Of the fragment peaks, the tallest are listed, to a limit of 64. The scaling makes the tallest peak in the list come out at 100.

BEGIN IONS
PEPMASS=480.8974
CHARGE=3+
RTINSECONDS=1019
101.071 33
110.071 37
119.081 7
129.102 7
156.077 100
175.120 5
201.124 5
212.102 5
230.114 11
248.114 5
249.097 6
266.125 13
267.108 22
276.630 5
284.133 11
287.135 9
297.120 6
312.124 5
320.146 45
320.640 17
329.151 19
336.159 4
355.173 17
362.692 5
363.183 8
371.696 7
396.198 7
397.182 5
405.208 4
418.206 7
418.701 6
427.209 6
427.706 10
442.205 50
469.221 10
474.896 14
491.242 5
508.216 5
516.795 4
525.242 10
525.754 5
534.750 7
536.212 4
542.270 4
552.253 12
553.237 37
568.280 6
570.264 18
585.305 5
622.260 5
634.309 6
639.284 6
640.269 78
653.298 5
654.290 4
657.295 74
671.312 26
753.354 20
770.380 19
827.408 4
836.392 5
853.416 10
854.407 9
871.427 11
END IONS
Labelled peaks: {"156.077": "y1 +H", "284.133": "y2 +Q", "355.173": "y3 +A", "442.205": "y4 +S", "570.264": "y5 +Q", "671.312": "y6 +T", "336.159": "y6^2+", "542.270": "b4", "657.295": "b5 +D", "329.151": "b5^2+", "770.380": "b6 +I", "871.427": "b7 +T", "266.125": "y2-H2O", "267.108": "y2-NH3", "552.253": "y5-H2O", "553.237": "y5-NH3", "276.630": "y5-H2O^2+", "653.298": "y6-H2O", "654.290": "y6-NH3", "396.198": "b3-NH3", "525.242": "b4-NH3", "639.284": "b5-H2O", "640.269": "b5-NH3", "320.146": "b5-H2O^2+", "320.640": "b5-NH3^2+", "753.354": "b6-NH3", "853.416": "b7-H2O", "854.407": "b7-NH3", "427.209": "b7-H2O^2+", "427.706": "b7-NH3^2+", "491.242": "b8-H2O^2+", "634.309": "b11-H2O^2+", "101.071": "a1", "474.896": "precursor-H2O^3+", "212.102": "internal-TQ-H2O", "230.114": "internal-TQ", "287.135": "internal-QSA", "110.071": "imm H"}
Putative peptide: QQREDITQSAQH (confidence 99%)
Elemental formula: C57H93N21O23
Explained intensity: 84%
Precursor neutral mass: 1439.670 Da

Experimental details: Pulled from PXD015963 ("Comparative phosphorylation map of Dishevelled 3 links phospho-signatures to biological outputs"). The sample under study is from Homo sapiens. The sample: strain: HEK293T; material: cells, anti-FLAG immunoprecipitate (DVL3 gel band); genotype: FLAG-DVL3 overexpression; treatment: PLK1 co-expression; extract: unenriched digest. Digest: trypsin. Fragmentation was carried out by HCD, with LTQ Orbitrap Elite as the instrument.